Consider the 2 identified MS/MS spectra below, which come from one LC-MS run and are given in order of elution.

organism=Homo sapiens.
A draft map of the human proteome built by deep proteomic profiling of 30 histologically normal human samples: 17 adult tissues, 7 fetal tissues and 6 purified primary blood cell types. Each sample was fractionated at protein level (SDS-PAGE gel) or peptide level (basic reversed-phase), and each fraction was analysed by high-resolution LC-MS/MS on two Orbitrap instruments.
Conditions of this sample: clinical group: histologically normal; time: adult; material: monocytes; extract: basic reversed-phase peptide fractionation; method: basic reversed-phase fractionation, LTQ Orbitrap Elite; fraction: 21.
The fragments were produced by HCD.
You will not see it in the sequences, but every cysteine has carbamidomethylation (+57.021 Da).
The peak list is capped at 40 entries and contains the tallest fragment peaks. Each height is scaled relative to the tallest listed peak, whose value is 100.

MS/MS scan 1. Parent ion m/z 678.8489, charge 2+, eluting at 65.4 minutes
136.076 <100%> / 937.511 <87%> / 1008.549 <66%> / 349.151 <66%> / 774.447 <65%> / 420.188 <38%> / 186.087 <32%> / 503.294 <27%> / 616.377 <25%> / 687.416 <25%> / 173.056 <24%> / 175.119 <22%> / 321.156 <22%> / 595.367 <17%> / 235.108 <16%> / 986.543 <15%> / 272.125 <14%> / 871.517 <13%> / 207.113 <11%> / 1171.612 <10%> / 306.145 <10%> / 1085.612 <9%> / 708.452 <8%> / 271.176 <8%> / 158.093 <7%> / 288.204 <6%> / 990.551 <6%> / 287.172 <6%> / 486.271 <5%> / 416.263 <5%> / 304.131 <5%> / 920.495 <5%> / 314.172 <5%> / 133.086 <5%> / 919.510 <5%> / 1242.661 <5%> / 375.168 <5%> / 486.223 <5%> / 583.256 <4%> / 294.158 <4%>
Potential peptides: {"(carb)-AAYAYSALSQIR": 0.99}
Explained intensity: 81%
Protein match: Ragulator complex protein LAMTOR1 (LAMTOR1, Q6IAA8)
Location: 136-147
Peak annotations: 136.076 [imm(Y)], 158.093 [a(2)], 175.119 [y(1)], 186.087 [b(2)], 207.113 [int(AY-CO)], 235.108 [int(AY)], 271.176 [y(2)-NH3], 288.204 [y(2)], 306.145 [int(AYA)], 321.156 [a(3)], 349.151 [b(3)], 416.263 [y(3)], 420.188 [b(4)], 486.271 [y(4)-NH3], 503.294 [y(4)], 583.256 [b(5)], 616.377 [y(5)], 687.416 [y(6)], 774.447 [y(7)], 937.511 [y(8)], 1008.549 [y(9)], 1171.612 [y(10)]

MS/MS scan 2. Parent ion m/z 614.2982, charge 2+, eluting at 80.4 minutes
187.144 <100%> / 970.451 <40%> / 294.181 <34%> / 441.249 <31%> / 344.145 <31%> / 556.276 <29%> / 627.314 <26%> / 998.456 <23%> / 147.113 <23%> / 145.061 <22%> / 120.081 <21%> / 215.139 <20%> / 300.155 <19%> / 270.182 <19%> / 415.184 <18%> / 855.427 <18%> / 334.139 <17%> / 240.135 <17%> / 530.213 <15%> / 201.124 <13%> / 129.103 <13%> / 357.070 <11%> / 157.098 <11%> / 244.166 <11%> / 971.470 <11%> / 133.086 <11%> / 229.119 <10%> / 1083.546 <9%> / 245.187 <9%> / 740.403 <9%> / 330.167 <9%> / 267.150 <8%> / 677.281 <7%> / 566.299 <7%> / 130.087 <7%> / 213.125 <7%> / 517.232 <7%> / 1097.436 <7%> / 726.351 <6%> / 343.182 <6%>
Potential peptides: {"(carb)-TLDDLADFFK": 0.99}
Explained intensity: 56%
Protein match: RNA-binding protein EWS (EWSR1, Q01844)
Location: 373-382
Peak annotations: 120.081 [imm(F)], 129.103 [y(1)-H2O], 130.087 [y(1)-NH3], 145.061 [b(1)], 147.113 [y(1)], 201.124 [int(LD-CO)], 229.119 [int(LD)], 240.135 [b(2)-H2O], 294.181 [y(2)], 300.155 [int(DLA)], 334.139 [int(ADF)], 344.145 [int(LDD)], 415.184 [int(DDLA)], 441.249 [y(3)], 556.276 [y(4)], 627.314 [y(5)], 740.403 [y(6)], 855.427 [y(7)], 970.451 [y(8)]